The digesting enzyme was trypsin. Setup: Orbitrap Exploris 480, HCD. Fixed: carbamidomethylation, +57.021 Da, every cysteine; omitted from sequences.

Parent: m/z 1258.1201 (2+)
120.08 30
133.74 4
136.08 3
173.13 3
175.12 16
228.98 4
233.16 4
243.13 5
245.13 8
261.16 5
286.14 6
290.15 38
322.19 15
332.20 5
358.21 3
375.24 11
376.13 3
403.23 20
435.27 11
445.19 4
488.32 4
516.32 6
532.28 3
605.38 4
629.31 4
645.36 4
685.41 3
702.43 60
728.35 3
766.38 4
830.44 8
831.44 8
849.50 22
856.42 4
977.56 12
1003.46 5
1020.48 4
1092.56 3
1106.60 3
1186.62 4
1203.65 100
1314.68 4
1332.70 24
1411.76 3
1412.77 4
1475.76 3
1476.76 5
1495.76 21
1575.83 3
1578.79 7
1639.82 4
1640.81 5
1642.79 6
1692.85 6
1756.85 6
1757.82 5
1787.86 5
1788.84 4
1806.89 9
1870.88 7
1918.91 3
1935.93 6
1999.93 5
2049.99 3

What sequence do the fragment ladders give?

In neutral form, the 2+ precursor at m/z 1258.1201 has a mass of 2514.226 Da.

From the C-terminus, the y series, with water plus one proton (19.018) as its origin:
y1 175.12: +156.10 = R
y2 322.19: +147.07 = F
y3 435.27: +113.08 = L/I
y5 605.38: +170.11 = possibly A + V, or G + L/I (order not shown)
y6 702.43: +97.05 = P
y7 849.50: +147.07 = F
y8 977.56: +128.06 = Q
y9 1106.60: +129.04 = E
y10 1203.65: +97.05 = P
y11 1332.70: +129.05 = E
y12 1495.76: +163.06 = Y
y13 1642.79: +147.03 = M(+15.99)
y14 1756.85: +114.06 = N
y15 1870.88: +114.03 = N
y16 1999.93: +129.05 = E
From the final y ion to the whole peptide (MH+): 515.30 = a stretch of undetermined residues

From the N-terminus, the b series, with one proton (1.007) as its origin:
b ion 290.15: +289.14 = a stretch of undetermined residues
b ion 403.23: +113.08 = L/I
b ion 516.32: +113.09 = L/I
b ion 645.36: +129.04 = E
b ion 1020.48: +375.12 = a stretch of undetermined residues

Combined: <gap 289.14>LLENNM[+15.9949]YEPEQFP<gap 170.11>LFR. These steps give only the mass of each gap. L is written for L/I.

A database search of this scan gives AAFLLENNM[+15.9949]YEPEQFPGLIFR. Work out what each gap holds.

289.14 = AAF (calculated 289.143)
170.11 = GL (calculated 170.106)
Whole peptide: calculated 2514.225 Da, measured 2514.226.

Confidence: 99%
Ion assignments:
1203.65: y10
702.43: y6
290.15: b3
120.08: imm(F)
1332.70: y11
849.50: y7
1495.76: y12
403.23: b4
175.12: y1
322.19: y2
977.56: y8
435.27: y3
375.24: a4
1806.89: y15-CH4SO
245.13: internal-FP
1870.88: y15
1578.79: y13-CH4SO
516.32: b5
1935.93: y16-CH4SO
1756.85: y14
1642.79: y13
261.16: internal-FL
1003.46: b9-NH3
332.20: internal-AFL
1999.93: y16
243.13: internal-LE
645.36: b6
856.42: b8-NH3
488.32: a5
1020.48: b9
605.38: y5
1186.62: y10-NH3
233.16: internal-FL-CO
1314.68: y11-H2O
1106.60: y9
685.41: y6-NH3
136.08: imm(Y)
376.13: internal-NNM[+15.9949]